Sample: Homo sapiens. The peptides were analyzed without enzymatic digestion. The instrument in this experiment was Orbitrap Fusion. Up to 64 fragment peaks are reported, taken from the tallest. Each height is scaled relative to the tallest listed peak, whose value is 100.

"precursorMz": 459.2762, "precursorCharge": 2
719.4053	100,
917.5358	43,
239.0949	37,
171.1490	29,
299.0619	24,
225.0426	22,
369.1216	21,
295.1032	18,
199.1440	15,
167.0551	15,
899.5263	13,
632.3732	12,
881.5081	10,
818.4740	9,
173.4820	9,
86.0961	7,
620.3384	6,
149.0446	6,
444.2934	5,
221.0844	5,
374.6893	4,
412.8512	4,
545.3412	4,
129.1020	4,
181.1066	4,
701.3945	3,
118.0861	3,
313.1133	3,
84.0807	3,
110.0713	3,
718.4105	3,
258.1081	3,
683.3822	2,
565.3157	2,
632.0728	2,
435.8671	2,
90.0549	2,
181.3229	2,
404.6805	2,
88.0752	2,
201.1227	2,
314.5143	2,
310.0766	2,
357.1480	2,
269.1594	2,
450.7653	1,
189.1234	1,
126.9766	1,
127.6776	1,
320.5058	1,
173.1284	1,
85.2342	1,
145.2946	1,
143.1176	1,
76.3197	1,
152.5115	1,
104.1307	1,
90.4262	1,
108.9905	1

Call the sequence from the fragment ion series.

The neutral mass calculated from the precursor m/z 459.2762 and charge 2+ is 916.538 Da.

y fragments, read from the C-terminus, starting with one water and one proton (19.018):
y1 118.0861: +99.0683 = V
y2 189.1234: +71.0373 = A
y4 444.2934: +255.1700 = a gap that could be R + V
y5 545.3412: +101.0478 = T
y6 632.3732: +87.0320 = S
y7 719.4053: +87.0321 = S
y8 818.4740: +99.0687 = V
Intact peptide (MH+) less the final y ion: 99.07 = V

Reading, N- to C-terminus: VVSST<gap 255.1700>AV (unresolved stretches are given as masses).

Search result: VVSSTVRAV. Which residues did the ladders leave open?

Gap 255.1700 -> VR (255.170)
Peptide mass: 916.534 Da (calculated).

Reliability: 0.99
Fragment matches: y1 = 118.0861; a2 = 171.1490; y2 = 189.1234; b2 = 199.1440; y4 = 444.2934; prec-NH3²⁺ = 450.7653; y5 = 545.3412; y6 = 632.3732; y7-H2O = 701.3945; y7 = 719.4053; y8 = 818.4740; prec = 917.5358